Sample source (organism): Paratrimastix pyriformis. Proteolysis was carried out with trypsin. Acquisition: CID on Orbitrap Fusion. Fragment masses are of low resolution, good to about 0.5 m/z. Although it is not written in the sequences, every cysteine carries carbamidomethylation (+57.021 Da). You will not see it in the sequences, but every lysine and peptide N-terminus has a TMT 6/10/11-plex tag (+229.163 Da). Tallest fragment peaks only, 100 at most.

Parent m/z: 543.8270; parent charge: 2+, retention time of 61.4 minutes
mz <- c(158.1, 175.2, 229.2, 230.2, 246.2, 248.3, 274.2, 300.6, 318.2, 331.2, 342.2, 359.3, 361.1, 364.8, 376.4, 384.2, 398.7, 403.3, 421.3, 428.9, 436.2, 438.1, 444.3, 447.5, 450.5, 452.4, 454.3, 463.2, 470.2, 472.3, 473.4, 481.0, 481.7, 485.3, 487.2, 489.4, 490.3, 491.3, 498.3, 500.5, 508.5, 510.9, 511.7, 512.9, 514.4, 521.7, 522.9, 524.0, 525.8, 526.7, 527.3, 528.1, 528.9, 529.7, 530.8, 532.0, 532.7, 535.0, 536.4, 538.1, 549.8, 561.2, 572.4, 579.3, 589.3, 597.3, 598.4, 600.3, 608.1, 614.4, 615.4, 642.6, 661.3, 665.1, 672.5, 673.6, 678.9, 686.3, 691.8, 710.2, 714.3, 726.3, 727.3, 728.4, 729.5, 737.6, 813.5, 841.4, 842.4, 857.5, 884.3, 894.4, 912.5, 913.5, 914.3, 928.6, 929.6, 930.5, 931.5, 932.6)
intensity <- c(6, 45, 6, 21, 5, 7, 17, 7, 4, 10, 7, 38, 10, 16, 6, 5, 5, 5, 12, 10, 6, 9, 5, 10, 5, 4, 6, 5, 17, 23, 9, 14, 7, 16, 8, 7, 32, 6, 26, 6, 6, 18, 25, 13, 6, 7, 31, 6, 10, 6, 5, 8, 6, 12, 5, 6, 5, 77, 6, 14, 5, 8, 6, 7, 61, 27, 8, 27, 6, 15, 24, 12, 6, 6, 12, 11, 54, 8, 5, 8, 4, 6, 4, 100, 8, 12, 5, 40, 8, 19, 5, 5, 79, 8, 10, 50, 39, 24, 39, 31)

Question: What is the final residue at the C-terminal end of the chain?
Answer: It is arginine (R).

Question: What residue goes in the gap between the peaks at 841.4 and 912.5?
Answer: Subtraction gives 71.1, which matches the residue mass of alanine (A) (71.0).

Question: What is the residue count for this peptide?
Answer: The peptide has 7 residues.

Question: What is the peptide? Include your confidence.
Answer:
1. EIQQLAR - 98%

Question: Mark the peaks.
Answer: y(1) +R (175.2), y(2) +A (246.2), y(4) +QL (487.2), y(5) +Q (615.4), y(6) +I (728.4), y(6)(2+) (364.8), b(2) +EI (472.3), b(3) +Q (600.3), b(5) +QL (841.4), b(6) +A (912.5), y(1)-17 (158.1), y(2)-17 (229.2), y(3)-17 (342.2), b(2)-18 (454.3), a(1) (331.2), a(2) (444.3), a(3) (572.4), a(5) (813.5), y(3) or b(1) (359.3), parent-18(2+) (535.0), b(2) iso1 (473.4), y(6) iso1 (729.5), b(5) iso1 (842.4), b(6) iso1 (913.5)